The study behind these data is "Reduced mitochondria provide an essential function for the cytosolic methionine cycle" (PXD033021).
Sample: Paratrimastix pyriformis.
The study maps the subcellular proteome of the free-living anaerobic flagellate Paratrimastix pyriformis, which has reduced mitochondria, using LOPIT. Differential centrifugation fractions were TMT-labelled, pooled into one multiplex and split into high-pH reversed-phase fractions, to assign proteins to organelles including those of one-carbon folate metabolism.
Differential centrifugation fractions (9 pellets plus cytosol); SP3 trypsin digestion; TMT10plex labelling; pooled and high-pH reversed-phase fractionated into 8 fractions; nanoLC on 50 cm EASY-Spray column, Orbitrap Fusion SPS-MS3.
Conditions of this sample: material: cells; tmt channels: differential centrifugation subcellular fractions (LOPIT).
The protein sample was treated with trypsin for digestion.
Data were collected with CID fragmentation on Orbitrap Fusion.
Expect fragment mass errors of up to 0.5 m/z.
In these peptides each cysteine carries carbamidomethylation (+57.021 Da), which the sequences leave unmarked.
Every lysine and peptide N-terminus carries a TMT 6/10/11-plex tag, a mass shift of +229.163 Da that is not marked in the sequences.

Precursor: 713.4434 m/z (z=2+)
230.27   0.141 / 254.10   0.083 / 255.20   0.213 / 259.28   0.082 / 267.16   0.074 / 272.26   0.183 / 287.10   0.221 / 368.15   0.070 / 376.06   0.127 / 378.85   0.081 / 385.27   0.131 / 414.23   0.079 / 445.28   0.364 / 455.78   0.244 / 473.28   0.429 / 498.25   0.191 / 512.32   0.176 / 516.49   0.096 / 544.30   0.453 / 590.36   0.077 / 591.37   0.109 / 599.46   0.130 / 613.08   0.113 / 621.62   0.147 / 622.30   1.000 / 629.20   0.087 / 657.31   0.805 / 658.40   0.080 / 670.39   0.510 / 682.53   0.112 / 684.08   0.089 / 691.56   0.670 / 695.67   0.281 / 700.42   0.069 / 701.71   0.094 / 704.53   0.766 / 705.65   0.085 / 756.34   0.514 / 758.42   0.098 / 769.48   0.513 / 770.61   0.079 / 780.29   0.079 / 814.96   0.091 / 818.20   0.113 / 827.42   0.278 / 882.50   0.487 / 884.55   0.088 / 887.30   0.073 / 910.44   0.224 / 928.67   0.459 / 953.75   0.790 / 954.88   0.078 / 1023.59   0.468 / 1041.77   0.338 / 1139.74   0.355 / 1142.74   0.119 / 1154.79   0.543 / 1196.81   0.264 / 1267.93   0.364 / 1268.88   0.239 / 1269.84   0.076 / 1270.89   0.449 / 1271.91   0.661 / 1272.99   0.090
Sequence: GWALVATLLPR (99%)
Share of listed intensity explained: 60%; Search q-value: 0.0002; Protein match: Interferon-related developmental regulator N-terminal domain-containing protein (PAPYR_4006, A0ABQ8UL64); Taxon: Paratrimastix pyriformis
Labelled peaks: 272.26 y_2 +PR, 385.27 y_3 +L, 498.25 y_4 +L, 599.46 y_5 +T, 670.39 y_6 +A, 769.48 y_7 +V, 882.50 y_8 +L, 953.75 y_9 +A, 1139.74 y_10 +W, 287.10 b_1 +G, 473.28 b_2 +W, 544.30 b_3 +A, 657.31 b_4 +L, 756.34 b_5 +V, 827.42 b_6 +A, 928.67 b_7 +T, 1041.77 b_8 +L, 1154.79 b_9 +L, 254.10 y_2-18, 255.20 y_2-17, 368.15 y_3-17, 910.44 b_7-18, 1023.59 b_8-18, 259.28 a_1, 445.28 a_2, 516.49 a_3, 704.53 p-18^2+, 658.40 b_4 13C, 770.61 y_7 13C, 954.88 y_9 13C